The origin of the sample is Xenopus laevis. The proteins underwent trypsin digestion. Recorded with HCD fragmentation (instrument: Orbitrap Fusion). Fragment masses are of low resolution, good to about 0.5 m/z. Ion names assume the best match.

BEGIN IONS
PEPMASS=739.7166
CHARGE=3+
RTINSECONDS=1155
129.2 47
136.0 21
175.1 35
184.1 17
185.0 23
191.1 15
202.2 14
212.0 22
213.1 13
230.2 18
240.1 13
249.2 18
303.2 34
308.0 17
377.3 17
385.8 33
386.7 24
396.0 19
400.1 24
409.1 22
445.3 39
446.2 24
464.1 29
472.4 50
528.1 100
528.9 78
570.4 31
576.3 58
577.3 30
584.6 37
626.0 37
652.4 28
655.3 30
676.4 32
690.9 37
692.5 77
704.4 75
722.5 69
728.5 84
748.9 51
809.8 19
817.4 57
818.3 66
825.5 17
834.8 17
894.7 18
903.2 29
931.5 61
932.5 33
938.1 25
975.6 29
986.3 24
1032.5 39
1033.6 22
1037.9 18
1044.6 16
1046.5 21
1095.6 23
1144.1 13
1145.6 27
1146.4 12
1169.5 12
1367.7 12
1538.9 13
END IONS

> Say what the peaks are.
175.1 is y1, 303.2 is y2, 445.3 is y4, 576.3 is y5, 704.4 is y6, 817.4 is y7, 931.5 is y8, 1032.5 is y9, 1145.6 is y10, 1538.9 is y13, 938.1 is y16++, 626.0 is y16+++, 230.2 is b2, 396.0 is b10+++, 212.0 is b2-H2O, 409.1 is b7++ or y7++, 932.5 is y8 isotope, 1033.6 is y9 isotope

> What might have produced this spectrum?
- QTIAHQHQQLTNLQMAAQR, probability 99%